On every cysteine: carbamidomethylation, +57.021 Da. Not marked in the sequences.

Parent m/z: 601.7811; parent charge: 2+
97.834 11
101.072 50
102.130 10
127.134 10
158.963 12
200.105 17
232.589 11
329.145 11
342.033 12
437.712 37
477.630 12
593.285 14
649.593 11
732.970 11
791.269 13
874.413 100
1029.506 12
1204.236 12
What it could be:
1. EAQPGYHSTGR - possible
Measured neutral mass: 1201.548 Da
Labelled peaks: 874.413 (y8); 101.072 (immonium Q); 437.712 (y8^2); 200.105 (int AQ); 329.145 (b3)

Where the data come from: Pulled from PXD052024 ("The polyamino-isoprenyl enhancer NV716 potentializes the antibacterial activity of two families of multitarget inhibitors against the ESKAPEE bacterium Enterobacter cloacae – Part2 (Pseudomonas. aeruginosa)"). Sample origin: Pseudomonas aeruginosa BWHPSA046. Experimental condition: strain: PAO1; material: total cell lysate; extract: streptavidin enrichment of desthiobiotin-clicked proteins. Proteolysis: trypsin. The mass spectrometer was Q Exactive Plus. Multiply charged fragments may be listed at their singly charged m/z, since the data were charge-deconvoluted.